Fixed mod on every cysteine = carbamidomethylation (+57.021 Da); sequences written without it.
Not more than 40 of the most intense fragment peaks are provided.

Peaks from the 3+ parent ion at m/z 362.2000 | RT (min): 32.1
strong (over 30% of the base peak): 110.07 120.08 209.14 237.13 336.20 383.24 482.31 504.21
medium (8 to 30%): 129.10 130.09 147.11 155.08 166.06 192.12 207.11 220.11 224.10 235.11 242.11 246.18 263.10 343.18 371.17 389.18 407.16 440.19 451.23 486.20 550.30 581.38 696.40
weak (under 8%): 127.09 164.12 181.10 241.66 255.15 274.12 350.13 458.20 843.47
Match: PGSFDVVHVK (prob. 0.90)
Modified residues: none
Formula: C50H77N13O14
Order taken from the database: P1-G2
What each peak is: 110.07 (imm. H), 120.08 (imm. F), 127.09 (a2), 129.10 (y1-H2O), 130.09 (y1-NH3), 147.11 (y1), 155.08 (b2), 192.12 (y3 2+), 207.11 (internal SF-CO), 209.14 (internal VH-CO), 224.10 (b3-H2O), 235.11 (internal SF), 237.13 (internal VH), 241.66 (y4 2+), 242.11 (b3), 246.18 (y2), 263.10 (internal FD), 336.20 (internal VVH), 350.13 (internal SFD), 371.17 (b4-H2O), 383.24 (y3), 389.18 (b4), 407.16 (internal GSFD), 451.23 (internal DVVH), 482.31 (y4), 486.20 (b5-H2O), 504.21 (b5), 581.38 (y5), 696.40 (y6), 843.47 (y7)

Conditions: The sample analysed here came from Homo sapiens. Fragmentation mode: HCD.